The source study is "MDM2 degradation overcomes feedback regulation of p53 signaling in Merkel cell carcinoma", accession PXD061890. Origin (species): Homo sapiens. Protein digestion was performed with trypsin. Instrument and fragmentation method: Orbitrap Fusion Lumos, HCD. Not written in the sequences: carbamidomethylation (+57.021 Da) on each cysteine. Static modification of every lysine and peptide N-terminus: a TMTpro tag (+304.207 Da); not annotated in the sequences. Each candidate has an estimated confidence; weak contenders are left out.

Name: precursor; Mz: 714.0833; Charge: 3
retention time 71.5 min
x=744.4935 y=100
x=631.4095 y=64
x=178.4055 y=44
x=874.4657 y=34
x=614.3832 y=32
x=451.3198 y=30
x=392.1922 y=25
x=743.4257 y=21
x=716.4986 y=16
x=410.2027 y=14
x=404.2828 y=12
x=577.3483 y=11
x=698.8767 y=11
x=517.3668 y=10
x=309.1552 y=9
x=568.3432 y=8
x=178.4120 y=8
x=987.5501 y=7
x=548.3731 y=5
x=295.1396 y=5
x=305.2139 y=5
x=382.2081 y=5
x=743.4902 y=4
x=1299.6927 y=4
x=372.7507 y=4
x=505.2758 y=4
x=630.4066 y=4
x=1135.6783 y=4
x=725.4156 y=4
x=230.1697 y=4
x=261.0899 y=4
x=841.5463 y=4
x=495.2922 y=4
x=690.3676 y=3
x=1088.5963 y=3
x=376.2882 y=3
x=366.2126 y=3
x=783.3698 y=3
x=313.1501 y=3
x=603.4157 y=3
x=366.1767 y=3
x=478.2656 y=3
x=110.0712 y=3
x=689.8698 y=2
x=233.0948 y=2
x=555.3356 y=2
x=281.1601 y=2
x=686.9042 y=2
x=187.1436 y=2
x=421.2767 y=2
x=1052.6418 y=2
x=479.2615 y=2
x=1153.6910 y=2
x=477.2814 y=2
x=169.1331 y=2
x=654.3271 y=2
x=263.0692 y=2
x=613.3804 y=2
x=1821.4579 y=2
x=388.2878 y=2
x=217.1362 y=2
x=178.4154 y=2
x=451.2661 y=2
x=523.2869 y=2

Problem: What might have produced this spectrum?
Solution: VLNLPPNTIMEYK
How sure: very strong
Not ruled out: n/a

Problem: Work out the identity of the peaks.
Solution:
233.0948  int. ME-CO
261.0899  int. ME
295.1396  int. PNT-H2O
305.2139  whole tag
309.1552  int. PPN
313.1501  int. PNT
376.2882  a1
404.2828  b1
410.2027  int. PPNT
451.3198  y1
517.3668  b2
523.2869  int. PPNTI
603.4157  a3
614.3832  y2
631.4095  b3
654.3271  int. PPNTIM
689.8698  y9-H2O++
690.3676  y9-NH3++
698.8767  y9++
716.4986  a4
725.4156  y3-H2O
743.4257  y3
744.4935  b4
841.5463  b5
874.4657  y4
987.5501  y5
1052.6418  b7
1088.5963  y6
1135.6783  b8-H2O
1153.6910  b8
1299.6927  y8

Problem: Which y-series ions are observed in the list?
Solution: y1, y2, y3, y4, y5, y6, y8 and y9.

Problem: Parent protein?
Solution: Eukaryotic translation initiation factor 4E type 2 (EIF4E2, O60573), residues 203 to 215.

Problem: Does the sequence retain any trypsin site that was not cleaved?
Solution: Zero.

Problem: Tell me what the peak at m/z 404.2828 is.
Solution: For m/z 404.2828, the assignment is b1: the first residue (V), charge 1+.